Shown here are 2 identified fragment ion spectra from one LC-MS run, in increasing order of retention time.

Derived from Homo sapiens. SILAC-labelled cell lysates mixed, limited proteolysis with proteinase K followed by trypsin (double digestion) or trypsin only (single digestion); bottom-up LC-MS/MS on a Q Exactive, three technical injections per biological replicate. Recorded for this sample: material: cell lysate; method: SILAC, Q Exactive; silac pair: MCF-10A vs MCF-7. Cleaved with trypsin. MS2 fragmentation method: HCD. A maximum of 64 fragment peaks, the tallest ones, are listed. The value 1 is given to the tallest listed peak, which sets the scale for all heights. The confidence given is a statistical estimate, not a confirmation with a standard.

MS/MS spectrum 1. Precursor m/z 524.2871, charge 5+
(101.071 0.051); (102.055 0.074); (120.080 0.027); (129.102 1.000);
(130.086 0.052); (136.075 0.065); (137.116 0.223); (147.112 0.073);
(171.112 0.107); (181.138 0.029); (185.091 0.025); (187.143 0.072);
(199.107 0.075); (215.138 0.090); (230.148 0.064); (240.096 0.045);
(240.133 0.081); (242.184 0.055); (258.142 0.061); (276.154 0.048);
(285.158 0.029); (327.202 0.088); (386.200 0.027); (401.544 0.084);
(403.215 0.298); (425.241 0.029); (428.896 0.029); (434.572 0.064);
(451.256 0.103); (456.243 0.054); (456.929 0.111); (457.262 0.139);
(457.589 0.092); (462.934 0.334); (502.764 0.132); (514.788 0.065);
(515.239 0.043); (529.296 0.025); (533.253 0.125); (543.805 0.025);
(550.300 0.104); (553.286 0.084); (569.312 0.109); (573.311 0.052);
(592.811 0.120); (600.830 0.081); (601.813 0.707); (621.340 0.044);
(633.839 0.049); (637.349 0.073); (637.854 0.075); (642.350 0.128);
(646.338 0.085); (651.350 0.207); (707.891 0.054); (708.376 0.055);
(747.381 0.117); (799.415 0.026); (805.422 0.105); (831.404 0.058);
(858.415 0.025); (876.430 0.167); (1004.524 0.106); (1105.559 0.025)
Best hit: LKKTETQEKNTLPTKETIEQEK at M+1 [90%]
Calculated monoisotopic mass: 2615.4018 Da | Explained intensity: 58% | Protein match: Thymosin beta-10 (TMSB10, P63313) | Residues: 18-39
Peak annotations: 129.102 is y1-18 | 601.813 is y10^2 | 651.350 is b11^2 | 876.430 is y7 | 502.764 is y8^2 | 642.350 is b11-18^2 | 533.253 is y4 | 592.811 is y10-18^2 | 747.381 is y6 | 1004.524 is y8 | 327.202 is internal PTK | 646.338 is y5 | 401.544 is y10^3 | 553.286 is y9^2 | 600.830 is b10^2 | 102.055 is immonium E | 147.112 is y1 | 434.572 is b11^3 | 258.142 is y2-18 | 242.184 is b2 | 456.243 is internal PTKE | 707.891 is b12^2 | 130.086 is y1-17 | 101.071 is immonium Q | 276.154 is y2 | 515.239 is y4-18 | 386.200 is y3-18 | 1105.559 is y9 | 543.805 is b9^2 | 858.415 is y7-18

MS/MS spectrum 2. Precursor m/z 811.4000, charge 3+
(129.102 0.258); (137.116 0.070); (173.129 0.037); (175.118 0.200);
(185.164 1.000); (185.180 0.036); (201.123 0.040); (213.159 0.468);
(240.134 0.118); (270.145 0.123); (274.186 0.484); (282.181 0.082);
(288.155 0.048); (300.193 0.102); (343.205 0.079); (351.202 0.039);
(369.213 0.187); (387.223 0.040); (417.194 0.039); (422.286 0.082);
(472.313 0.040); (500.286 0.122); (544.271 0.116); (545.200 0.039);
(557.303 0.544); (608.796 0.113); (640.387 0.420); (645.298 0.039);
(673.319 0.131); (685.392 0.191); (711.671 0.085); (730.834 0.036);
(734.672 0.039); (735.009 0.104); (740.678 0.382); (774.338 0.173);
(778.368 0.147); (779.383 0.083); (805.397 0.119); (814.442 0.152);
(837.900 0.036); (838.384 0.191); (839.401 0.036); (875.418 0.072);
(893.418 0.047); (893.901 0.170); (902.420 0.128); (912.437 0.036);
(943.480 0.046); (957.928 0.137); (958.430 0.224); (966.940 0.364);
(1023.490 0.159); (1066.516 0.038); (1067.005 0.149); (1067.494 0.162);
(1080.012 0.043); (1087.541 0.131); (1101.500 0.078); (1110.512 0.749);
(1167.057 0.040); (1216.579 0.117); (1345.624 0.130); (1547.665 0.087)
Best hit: VLSSIEQKSN[Deamidated]EEGSEEKGPEVR [90%]
Calculated monoisotopic mass: 2431.1714 Da | Mass error: +2.8 ppm | Explained intensity: 83% | Protein match: 14-3-3 protein sigma (SFN, P31947) | Residues: 61-82
Peak annotations: 185.164 is a2 | 1110.512 is y20^2 | 557.303 is y5 | 274.186 is y2 | 213.159 is b2 | 740.678 is y20^3 | 966.940 is b18^2 | 958.430 is b18-17^2 | 175.118 is y1 | 685.392 is y6 | 838.384 is y15^2 | 369.213 is b4-18 | 774.338 is y14^2 | 893.901 is y16-17^2 | 1023.490 is y18^2 | 814.442 is y7 | 1067.005 is y19^2 | 778.368 is y21^3 | 957.928 is y17-18^2 | 1087.541 is y10 | 673.319 is b12^2 | 1345.624 is b12 | 902.420 is y16^2 | 270.145 is y5-18^2 | 500.286 is y4 | 805.397 is parent-18^3 | 1216.579 is y11 | 544.271 is y10^2 | 608.796 is b11^2 | 300.193 is b3 | 1547.665 is y14 | 711.671 is y19^3 | 282.181 is b3-18 | 343.205 is y6^2 | 1101.500 is y20-18^2 | 288.155 is internal LSS | 893.418 is y16-18^2 | 943.480 is y8 | 1080.012 is b20^2 | 387.223 is b4 | 201.123 is internal LS | 1167.057 is y21^2 | 417.194 is internal SSIE | 173.129 is internal LS-28 | 730.834 is y13^2